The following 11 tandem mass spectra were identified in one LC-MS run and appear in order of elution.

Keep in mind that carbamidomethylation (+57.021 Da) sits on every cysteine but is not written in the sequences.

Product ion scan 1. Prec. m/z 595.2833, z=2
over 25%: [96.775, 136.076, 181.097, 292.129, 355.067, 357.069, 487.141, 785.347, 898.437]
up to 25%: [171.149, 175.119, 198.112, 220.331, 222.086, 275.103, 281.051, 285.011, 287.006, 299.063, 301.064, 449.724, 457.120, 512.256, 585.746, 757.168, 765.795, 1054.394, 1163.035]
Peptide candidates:
1. YQLGSEHAER - 90%
Peak assignments:
136.076: Imm-Y
175.119: y(1)+
275.103: b(2)-NH3+
292.129: b(2)+
449.724: y(8)++
512.256: y(4)+
785.347: y(7)+
898.437: y(8)+

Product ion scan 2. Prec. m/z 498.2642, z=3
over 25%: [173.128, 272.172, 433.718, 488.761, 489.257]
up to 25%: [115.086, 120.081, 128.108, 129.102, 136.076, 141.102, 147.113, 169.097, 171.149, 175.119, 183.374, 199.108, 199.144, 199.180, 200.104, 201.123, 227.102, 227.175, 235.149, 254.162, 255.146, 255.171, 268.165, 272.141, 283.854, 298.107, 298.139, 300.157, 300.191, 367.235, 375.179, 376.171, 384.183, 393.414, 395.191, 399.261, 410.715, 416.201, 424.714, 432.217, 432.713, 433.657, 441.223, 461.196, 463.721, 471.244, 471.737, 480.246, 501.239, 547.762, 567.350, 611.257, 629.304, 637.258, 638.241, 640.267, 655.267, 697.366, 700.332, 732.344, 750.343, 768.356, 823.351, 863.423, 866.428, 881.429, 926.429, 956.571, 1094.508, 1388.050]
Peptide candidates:
1. SIVVPAPEAQNDPR - 99%
Peak assignments:
173.128: a(2)+
175.119: y(1)+
201.123: b(2)+
254.162: y(2)-H2O+
255.146: y(2)-NH3+
268.165: int VPA
272.172: y(2)+
298.139: int APE
300.191: b(3)+
367.235: int VVPA
395.191: int PAPE
399.261: b(4)+
463.721: y(8)++
501.239: y(4)+
547.762: y(10)++
567.350: b(6)+
629.304: y(5)+
655.267: int PEAQND
700.332: y(6)+
926.429: y(8)+
1094.508: y(10)+

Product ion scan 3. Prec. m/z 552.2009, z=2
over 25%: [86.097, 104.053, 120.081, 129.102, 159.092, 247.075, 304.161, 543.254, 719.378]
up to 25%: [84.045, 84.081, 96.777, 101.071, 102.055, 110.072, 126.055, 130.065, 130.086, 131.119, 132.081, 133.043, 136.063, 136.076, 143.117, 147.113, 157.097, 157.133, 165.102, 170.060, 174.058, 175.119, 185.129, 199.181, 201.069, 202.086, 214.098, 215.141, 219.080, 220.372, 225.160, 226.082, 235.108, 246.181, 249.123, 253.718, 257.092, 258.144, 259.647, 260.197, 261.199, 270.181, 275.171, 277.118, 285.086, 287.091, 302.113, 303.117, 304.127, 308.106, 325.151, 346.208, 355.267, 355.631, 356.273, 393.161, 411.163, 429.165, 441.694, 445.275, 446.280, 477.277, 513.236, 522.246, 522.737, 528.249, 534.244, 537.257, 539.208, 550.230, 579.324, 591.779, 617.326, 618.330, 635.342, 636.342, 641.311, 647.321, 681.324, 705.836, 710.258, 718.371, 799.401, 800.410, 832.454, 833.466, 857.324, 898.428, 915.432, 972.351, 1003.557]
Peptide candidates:
1. MDFCMDER - 99%
Peak assignments:
84.045: Imm-E-H2O
102.055: Imm-E
104.053: Imm-M
120.081: Imm-F
133.043: Imm-C(cam)
175.119: y(1)+
219.080: a(2)+
247.075: b(2)+
304.161: y(2)+
355.631: y(5)++
429.165: y(6)++
550.230: y(4)+
710.258: y(5)+
857.324: y(6)+
972.351: y(7)+
Probable co-eluting peptide: VGLLTGDVAQK, charge 2, m/z 550.82; its peaks: y(1)+ 147.113, b(2)+ 157.097, b(3)+ 270.181, y(2)+ 275.171, y(3)+ 346.208, y(4)+ 445.275, y(6)+ 617.326, y(7)+ 718.371

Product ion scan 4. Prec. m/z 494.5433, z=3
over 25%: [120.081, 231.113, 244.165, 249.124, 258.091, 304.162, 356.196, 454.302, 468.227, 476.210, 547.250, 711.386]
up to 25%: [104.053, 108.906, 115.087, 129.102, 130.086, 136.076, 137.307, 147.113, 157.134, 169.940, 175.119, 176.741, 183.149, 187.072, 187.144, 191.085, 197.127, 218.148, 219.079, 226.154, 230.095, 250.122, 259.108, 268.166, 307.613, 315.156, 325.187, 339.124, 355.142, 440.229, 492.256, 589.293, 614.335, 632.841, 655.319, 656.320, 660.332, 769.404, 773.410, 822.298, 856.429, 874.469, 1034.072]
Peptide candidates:
1. WTGMCGELAGDER - 90%
Peak assignments:
104.053: Imm-M
175.119: y(1)+
230.095: y(4)-NH3++
304.162: y(2)+
476.210: y(4)+
547.250: y(5)+
660.332: y(6)+
822.298: b(7)+

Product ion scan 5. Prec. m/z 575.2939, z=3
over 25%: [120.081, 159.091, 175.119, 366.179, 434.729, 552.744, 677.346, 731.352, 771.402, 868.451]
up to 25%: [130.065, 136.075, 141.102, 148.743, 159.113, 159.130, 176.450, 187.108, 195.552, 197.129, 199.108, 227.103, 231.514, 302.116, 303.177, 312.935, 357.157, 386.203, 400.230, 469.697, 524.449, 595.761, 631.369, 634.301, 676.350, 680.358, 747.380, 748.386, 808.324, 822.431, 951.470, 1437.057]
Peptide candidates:
1. SVCPVAELPPEIEQR - 90%
Peak assignments:
159.113: a(2)+
175.119: y(1)+
187.108: b(2)+
303.177: y(2)+
357.157: int VCP
386.203: y(6)++
434.729: y(7)++
771.402: y(6)+
868.451: y(7)+

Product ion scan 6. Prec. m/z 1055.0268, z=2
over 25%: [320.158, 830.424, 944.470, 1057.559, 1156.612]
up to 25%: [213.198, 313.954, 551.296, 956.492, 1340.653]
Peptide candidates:
1. VGYINDQYVLNPTQDELK - 90%
Peak assignments:
320.158: b(3)+
830.424: y(7)+
944.470: y(8)+
1057.559: y(9)+
1156.612: y(10)+

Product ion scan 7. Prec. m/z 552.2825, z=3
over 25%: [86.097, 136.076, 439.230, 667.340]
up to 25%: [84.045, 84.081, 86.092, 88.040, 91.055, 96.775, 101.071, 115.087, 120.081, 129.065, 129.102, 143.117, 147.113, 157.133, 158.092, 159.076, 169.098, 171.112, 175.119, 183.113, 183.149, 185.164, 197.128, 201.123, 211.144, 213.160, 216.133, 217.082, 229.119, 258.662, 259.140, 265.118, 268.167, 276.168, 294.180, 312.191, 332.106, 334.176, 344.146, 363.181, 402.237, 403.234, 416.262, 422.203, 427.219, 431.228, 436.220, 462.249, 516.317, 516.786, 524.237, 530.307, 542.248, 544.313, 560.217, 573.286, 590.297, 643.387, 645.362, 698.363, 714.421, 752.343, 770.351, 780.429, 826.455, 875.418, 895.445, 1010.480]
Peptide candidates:
1. LGYPITDDLDIYTR - 99%
Peak assignments:
86.097: Imm-L/I
88.040: Imm-D
136.076: Imm-Y
143.117: a(2)+
158.092: y(1)-NH3+
171.112: b(2)+
175.119: y(1)+
183.149: int PI-CO
201.123: int DL-CO
211.144: int PI
217.082: int TD
229.119: int DL
259.140: y(2)-NH3+
265.118: int YT
276.168: y(2)+
294.180: int PIT-H2O
312.191: int PIT
332.106: int TDD
334.176: b(3)+
344.146: int DDL
403.234: a(4)+
422.203: y(3)-NH3+
427.219: int PITD
431.228: b(4)+
439.230: y(3)+
516.317: a(5)+
542.248: int PITDD
544.313: b(5)+
645.362: b(6)+
667.340: y(5)+
780.429: y(6)+
875.418: b(8)+
895.445: y(7)+
1010.480: y(8)+

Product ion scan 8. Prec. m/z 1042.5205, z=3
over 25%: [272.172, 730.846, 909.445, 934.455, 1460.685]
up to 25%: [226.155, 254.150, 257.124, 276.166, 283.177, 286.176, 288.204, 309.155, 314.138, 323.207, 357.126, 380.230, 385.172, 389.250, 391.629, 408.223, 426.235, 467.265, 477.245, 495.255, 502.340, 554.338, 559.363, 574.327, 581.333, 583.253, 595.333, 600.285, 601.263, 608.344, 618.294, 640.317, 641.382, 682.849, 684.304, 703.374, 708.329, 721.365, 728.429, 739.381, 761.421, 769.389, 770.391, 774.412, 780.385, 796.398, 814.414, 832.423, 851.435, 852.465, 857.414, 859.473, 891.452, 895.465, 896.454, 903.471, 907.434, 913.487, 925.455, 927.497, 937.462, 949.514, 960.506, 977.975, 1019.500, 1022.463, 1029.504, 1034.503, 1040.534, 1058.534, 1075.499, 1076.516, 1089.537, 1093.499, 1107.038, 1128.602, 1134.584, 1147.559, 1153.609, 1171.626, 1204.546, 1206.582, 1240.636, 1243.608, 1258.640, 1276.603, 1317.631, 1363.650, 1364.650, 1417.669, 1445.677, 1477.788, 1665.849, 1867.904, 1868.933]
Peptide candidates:
1. LATMSNPVLMLSPGPGVPSEAGCMPELLTR - 99%
Peak assignments:
254.150: int PGV
276.166: y(2)+
286.176: b(3)+
309.155: int PGPG
385.172: int PSEA
389.250: y(3)+
408.223: int PGPGV
502.340: y(4)+
554.338: int PVLML
600.285: b(6)-H2O+
601.263: b(6)-NH3+
618.294: b(6)+
728.429: y(6)+
730.846: y(13)++
780.385: y(14)++
796.398: b(8)-H2O+
814.414: b(8)+
857.414: y(16)++
859.473: y(7)+
925.455: y(18)-H2O++
927.497: b(9)+
934.455: y(18)++
977.975: y(19)++
1019.500: y(8)+
1034.503: y(20)++
1040.534: b(10)-H2O+
1058.534: b(10)+
1076.516: y(9)+
1147.559: y(10)+
1153.609: b(11)-H2O+
1171.626: b(11)+
1240.636: b(12)-H2O+
1258.640: b(12)+
1276.603: y(11)+
1363.650: y(12)+
1364.650: y(12)+ 13C
1460.685: y(13)+
1665.849: b(17)+
1867.904: y(18)+

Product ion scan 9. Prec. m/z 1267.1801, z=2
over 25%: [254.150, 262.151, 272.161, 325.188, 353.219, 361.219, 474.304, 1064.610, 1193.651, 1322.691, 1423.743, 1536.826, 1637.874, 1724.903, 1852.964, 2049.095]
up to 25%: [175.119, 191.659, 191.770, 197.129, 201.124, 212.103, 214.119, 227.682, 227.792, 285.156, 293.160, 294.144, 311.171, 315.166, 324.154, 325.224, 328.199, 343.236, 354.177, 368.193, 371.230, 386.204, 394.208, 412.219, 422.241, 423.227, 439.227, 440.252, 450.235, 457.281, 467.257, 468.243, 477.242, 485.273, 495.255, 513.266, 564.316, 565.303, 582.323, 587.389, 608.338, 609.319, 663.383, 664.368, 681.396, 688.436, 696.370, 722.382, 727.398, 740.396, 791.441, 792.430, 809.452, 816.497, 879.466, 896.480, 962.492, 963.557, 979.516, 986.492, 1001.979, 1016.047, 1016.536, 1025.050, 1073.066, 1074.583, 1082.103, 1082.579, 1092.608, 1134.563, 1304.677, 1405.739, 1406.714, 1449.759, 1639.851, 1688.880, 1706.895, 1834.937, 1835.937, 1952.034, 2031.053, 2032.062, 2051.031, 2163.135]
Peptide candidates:
1. GITVNPVQSTITEETFQTLLVSR - 99%
Peak assignments:
175.119: y(1)+
197.129: int PV
201.124: int TV
212.103: int NP
214.119: int VN
254.150: b(3)-H2O+
262.151: y(2)+
272.161: b(3)+
311.171: int VNP
315.166: int TVN
325.188: int PVQ
343.236: a(4)+
353.219: b(4)-H2O+
361.219: y(3)+
371.230: b(4)+
412.219: int TVNP
439.227: int NPVQ
457.281: y(4)-NH3+
467.257: b(5)-H2O+
468.243: b(5)-NH3+
474.304: y(4)+
485.273: b(5)+
513.266: int PVQST
564.316: b(6)-H2O+
565.303: b(6)-NH3+
582.323: b(6)+
587.389: y(5)+
663.383: b(7)-H2O+
664.368: b(7)-NH3+
681.396: b(7)+
688.436: y(6)+
791.441: b(8)-H2O+
792.430: b(8)-NH3+
809.452: b(8)+
816.497: y(7)+
879.466: b(9)-NH3+
896.480: b(9)+
963.557: y(8)+
979.516: b(10)-H2O+
1016.047: y(18)-H2O++
1016.536: y(18)-NH3++
1025.050: y(18)++
1064.610: y(9)+
1073.066: y(19)-H2O++
1092.608: b(11)-H2O+
1193.651: y(10)+
1304.677: y(11)-H2O+
1322.691: y(11)+
1405.739: y(12)-H2O+
1406.714: y(12)-NH3+
1423.743: y(12)+
1536.826: y(13)+
1637.874: y(14)+
1706.895: y(15)-H2O+
1724.903: y(15)+
1834.937: y(16)-H2O+
1835.937: y(16)-NH3+
1852.964: y(16)+
1952.034: y(17)+
2031.053: y(18)-H2O+
2032.062: y(18)-NH3+
2049.095: y(18)+
2163.135: y(19)+

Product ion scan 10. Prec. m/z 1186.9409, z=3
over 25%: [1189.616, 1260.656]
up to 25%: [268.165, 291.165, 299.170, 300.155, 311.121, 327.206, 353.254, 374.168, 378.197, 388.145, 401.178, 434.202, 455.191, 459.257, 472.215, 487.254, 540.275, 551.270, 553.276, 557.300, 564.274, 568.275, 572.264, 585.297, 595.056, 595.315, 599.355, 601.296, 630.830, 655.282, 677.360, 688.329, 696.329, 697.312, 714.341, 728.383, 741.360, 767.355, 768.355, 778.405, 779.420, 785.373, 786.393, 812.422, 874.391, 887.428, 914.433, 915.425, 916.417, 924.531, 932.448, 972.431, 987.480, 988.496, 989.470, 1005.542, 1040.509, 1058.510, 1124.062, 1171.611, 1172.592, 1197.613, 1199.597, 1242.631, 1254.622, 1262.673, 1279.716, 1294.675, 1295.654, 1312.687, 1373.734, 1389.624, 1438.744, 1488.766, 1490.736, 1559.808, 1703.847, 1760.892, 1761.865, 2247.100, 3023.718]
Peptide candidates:
1. ASQNAIEAFGPLLPEFLGGSADLAPSNLTLWSGSK - 99%
Peak assignments:
268.165: int GPL
291.165: y(3)+
299.170: int NAI
300.155: int ADL
374.168: int PEF
378.197: y(4)+
401.178: b(4)+
455.191: b(5)-NH3+
472.215: b(5)+
487.254: int LPEF
557.300: a(6)+
564.274: y(5)+
568.275: b(6)-NH3+
585.297: b(6)+
595.315: y(11)++
601.296: int PEFLGG
630.830: y(12)++
677.360: y(6)+
696.329: b(7)-H2O+
697.312: b(7)-NH3+
714.341: b(7)+
767.355: b(8)-H2O+
768.355: b(8)-NH3+
778.405: y(7)+
785.373: b(8)+
914.433: b(9)-H2O+
915.425: b(9)-NH3+
932.448: b(9)+
972.431: b(10)-NH3+
988.496: y(9)-NH3+
989.470: b(10)+
1005.542: y(9)+
1124.062: y(22)++
1171.611: y(11)-H2O+
1172.592: y(11)-NH3+
1189.616: y(11)+
1199.597: b(12)+
1242.631: y(12)-H2O+
1260.656: y(12)+
1294.675: b(13)-H2O+
1295.654: b(13)-NH3+
1312.687: b(13)+
1373.734: y(13)+
1488.766: y(14)+
1559.808: y(15)+
1703.847: y(17)+
1760.892: y(18)+
2247.100: y(22)+

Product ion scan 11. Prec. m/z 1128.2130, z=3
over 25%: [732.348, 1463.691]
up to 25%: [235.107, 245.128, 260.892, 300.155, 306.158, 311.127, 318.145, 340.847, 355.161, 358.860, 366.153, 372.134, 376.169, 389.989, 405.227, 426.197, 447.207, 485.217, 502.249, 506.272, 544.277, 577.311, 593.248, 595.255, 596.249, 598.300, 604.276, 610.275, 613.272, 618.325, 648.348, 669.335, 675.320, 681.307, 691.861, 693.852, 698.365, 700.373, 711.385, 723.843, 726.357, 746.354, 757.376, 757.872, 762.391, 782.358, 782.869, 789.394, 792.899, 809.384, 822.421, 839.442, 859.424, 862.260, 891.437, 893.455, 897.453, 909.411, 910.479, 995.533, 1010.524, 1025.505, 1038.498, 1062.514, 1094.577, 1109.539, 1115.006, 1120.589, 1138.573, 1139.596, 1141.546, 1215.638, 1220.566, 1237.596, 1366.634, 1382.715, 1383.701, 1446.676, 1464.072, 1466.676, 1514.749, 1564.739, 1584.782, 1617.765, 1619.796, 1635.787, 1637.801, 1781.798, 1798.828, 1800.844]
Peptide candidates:
1. GAPNCLLLADLPFMAYATPEQAFENAATVMR - 99%
Peak assignments:
235.107: int AY
245.128: y(4)-NH3++
300.155: int LAD
306.158: y(2)+
355.161: int PEQ
372.134: int PNC
376.169: int PFM
405.227: y(3)+
426.197: int PEQA
447.207: int PFMA
485.217: int PNCL
506.272: y(4)+
577.311: y(5)+
596.249: b(6)-NH3+
598.300: int PNCLL
613.272: b(6)+
648.348: y(6)+
681.307: int PFMAYA
698.365: a(7)+
711.385: int PNCLLL
723.843: y(13)-NH3++
726.357: b(7)+
732.348: y(13)++
762.391: y(7)+
782.869: y(14)++
809.384: y(15)-H2O++
822.421: b(8)-NH3+
839.442: b(8)+
891.437: y(8)+
893.455: b(9)-NH3+
910.479: b(9)+
1025.505: b(10)+
1038.498: y(9)+
1109.539: y(10)+
1120.589: b(11)-H2O+
1220.566: y(11)-NH3+
1237.596: y(11)+
1366.634: y(12)+
1382.715: b(13)+
1446.676: y(13)-NH3+
1463.691: y(13)+
1564.739: y(14)+
1584.782: b(15)+
1617.765: y(15)-H2O+
1635.787: y(15)+
1781.798: y(16)-NH3+
1798.828: y(16)+

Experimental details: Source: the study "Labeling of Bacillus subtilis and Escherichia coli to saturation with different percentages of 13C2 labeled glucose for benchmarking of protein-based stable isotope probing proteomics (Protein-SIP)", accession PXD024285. The study covers Escherichia coli and Bacillus subtilis subsp. subtilis 6051-HGW. Cell pellets lysed in SDS/DTT buffer at 95 °C, FASP tryptic digestion; 400-800 ng peptides on C18 precolumn and 50 cm PepMap C18 column, 140 min gradient, Q Exactive Plus, MS1 resolution 70,000, data-dependent MS/MS. Sample details: strain: K12; material: cells; medium: M9 minimal medium with glucose; treatment: glucose-2-13C labeling; dose: 0% 13C2 glucose (natural abundance). Protease for the digest: trypsin. Recorded with HCD fragmentation (instrument: Q Exactive Plus).